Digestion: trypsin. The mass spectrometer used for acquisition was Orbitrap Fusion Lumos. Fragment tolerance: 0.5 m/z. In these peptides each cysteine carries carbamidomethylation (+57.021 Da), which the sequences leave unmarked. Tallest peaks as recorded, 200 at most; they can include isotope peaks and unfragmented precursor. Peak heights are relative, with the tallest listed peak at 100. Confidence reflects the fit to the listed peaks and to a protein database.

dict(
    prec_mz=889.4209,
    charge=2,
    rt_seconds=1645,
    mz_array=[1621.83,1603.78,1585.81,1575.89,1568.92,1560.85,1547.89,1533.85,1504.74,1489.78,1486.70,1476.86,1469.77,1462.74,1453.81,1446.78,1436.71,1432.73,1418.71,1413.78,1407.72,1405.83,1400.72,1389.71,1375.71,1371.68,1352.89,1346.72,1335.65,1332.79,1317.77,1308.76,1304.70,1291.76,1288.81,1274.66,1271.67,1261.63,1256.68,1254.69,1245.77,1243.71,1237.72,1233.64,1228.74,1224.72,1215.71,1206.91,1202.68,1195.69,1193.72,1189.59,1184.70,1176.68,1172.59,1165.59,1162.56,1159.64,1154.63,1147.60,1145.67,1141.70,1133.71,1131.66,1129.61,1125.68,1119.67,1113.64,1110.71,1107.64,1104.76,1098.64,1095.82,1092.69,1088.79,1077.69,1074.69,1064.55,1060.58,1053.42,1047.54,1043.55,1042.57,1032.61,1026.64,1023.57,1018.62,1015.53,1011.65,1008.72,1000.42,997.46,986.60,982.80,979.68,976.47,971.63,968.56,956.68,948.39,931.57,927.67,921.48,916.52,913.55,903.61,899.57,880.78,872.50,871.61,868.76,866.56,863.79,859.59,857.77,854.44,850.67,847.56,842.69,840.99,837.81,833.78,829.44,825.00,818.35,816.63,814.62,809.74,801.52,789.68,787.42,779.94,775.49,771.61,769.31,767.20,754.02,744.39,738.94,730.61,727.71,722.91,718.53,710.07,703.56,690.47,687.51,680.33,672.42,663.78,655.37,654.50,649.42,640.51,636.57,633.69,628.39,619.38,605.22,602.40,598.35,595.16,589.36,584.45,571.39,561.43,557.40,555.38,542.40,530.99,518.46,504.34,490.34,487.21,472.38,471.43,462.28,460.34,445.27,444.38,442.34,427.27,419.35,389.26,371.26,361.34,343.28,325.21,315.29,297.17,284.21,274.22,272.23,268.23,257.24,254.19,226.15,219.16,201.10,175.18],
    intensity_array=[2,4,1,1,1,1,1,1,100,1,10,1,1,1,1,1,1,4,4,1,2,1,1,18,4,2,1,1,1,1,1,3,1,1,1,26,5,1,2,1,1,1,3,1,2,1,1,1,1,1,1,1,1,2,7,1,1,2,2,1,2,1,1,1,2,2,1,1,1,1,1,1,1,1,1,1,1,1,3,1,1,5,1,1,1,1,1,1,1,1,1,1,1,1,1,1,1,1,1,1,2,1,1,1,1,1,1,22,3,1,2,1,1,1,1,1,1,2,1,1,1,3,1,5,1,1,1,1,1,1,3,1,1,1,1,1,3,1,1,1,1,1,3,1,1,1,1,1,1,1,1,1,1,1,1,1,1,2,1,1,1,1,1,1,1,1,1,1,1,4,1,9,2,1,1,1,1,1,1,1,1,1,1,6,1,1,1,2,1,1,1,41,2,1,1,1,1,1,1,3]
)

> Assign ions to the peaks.
175.18,y1
274.22,y2
389.26,y3
504.34,y4
754.02,y13^2+
825.00,y15^2+
847.56,y7
880.78,p-18^2+
931.57,b9
1159.64,b11
1172.59,y10-17
1256.68,b12-18
1271.67,y11-17
1274.66,b12
1371.68,b13-18
1389.71,b13
1418.71,y12-17
1486.70,b14-18
1504.74,b14
1603.78,b15

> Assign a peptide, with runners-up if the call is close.
1) EAAAFVEGREVDDDVR (very strong, 99%)

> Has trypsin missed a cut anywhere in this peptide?
1, namely after R9.